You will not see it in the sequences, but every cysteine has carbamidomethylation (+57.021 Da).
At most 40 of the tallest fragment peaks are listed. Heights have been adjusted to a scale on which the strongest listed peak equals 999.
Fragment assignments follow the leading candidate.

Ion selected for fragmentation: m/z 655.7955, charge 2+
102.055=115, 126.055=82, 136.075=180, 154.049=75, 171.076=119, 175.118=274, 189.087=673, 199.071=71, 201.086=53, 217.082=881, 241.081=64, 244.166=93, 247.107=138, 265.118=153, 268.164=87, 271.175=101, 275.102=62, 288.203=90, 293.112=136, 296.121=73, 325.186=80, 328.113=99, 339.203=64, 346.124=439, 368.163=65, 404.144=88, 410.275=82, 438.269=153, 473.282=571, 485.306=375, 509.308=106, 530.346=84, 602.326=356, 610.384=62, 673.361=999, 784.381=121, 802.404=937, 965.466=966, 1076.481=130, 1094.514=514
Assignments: 102.055 (imm. E) | 136.075 (imm. Y) | 175.118 (y1) | 189.087 (a2) | 199.071 (b2-H2O) | 201.086 (int EA) | 217.082 (b2) | 265.118 (int EY-CO) | 271.175 (y2-NH3) | 275.102 (int EY-H2O) | 288.203 (y2) | 293.112 (int EY) | 328.113 (b3-H2O) | 346.124 (b3) | 473.282 (y4) | 602.326 (y5) | 673.361 (y6) | 802.404 (y7) | 965.466 (y8) | 1094.514 (y9)
Top hit: SEEYEAEGQLR
Posterior probability: 99%
Alternative assignments: nothing close
Mods: none; Chemical formula: C54H83N15O23; Precursor mass error: -1.7 ppm; Cleavages seen: 8 of 10; Residues whose order the peaks leave open: S1-E2, G8-Q9

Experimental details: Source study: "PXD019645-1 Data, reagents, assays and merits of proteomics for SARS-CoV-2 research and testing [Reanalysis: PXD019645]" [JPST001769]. The digestion used trypsin. Spectra from Orbitrap Fusion Lumos.